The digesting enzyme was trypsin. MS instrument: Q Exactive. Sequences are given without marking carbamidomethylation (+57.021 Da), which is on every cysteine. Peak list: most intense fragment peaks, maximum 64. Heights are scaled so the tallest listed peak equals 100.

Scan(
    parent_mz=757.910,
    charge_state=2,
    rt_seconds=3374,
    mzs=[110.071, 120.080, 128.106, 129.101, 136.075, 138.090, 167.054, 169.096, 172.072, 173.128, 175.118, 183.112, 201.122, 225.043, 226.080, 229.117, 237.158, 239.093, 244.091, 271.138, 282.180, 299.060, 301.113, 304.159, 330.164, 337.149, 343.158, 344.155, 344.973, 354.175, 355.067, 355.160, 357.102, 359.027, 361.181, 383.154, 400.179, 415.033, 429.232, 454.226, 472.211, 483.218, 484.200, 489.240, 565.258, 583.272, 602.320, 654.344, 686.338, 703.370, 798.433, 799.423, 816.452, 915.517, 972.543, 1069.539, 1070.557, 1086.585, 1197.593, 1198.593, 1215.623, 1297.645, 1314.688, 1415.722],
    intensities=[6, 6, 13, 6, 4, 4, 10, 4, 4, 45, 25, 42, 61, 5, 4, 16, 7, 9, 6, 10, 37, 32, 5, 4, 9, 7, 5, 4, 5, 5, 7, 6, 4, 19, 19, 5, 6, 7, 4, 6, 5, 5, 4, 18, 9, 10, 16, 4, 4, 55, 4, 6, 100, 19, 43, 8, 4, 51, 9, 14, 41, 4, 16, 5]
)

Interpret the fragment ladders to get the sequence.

The precursor ion (m/z 757.910, charge 2+) has a neutral mass of 1513.805 Da.

Take water plus a proton (19.018) as the start and read the y series from the C-terminus:
y1 175.118: +156.100 = R
y2 304.159: +129.041 = E
y3 361.181: +57.022 = G
y4 489.240: +128.059 = Q
y5 602.320: +113.080 = L/I
y6 703.370: +101.050 = T
y7 816.452: +113.082 = L/I
y8 915.517: +99.065 = V
y9 972.543: +57.026 = G
y10 1086.585: +114.042 = N
y11 1215.623: +129.038 = E
y12 1314.688: +99.065 = V
What remains between the final y ion and the whole peptide (MH+)? 200.12 = maybe L/I + S, or T + V; order not shown

b ions in order from the N-terminus, measured from a proton (1.007):
b2 201.122: +200.115 = maybe L/I + S, or T + V; order not shown
b4 429.232: +228.110 = maybe D + L/I, or E + V, or M + P; order not shown

That gives [200.115]VENGVLTLQGER; these steps do not settle the rest. L stands for leucine or isoleucine, which have the same mass.

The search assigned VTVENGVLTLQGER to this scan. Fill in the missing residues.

Gap 200.115 -> VT (200.116)
The whole peptide comes to 1513.810 Da, against 1513.805 measured.

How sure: very strong, 99%
Peak identities: 816.45 (y7), 201.12 (b2), 703.37 (y6), 1086.59 (y10), 173.13 (a2), 972.54 (y9), 183.11 (b2-H2O), 1215.62 (y11), 282.18 (b3-H2O), 175.12 (y1), 361.18 (y3), 915.52 (y8), 489.24 (y4), 602.32 (y5), 229.12 (internal VE), 1314.69 (y12), 1198.59 (y11-NH3), 271.14 (internal NGV), 583.27 (b6-NH3), 330.16 (internal TVE), 400.18 (internal VENG), 799.42 (y7-NH3), 244.09 (internal EN), 301.11 (internal ENG), 343.16 (internal VEN), 472.21 (y4-NH3), 429.23 (b4), 226.08 (internal EN-H2O), 798.43 (y7-H2O), 686.34 (y6-NH3), 172.07 (internal NG), 304.16 (y2), 344.16 (y3-NH3)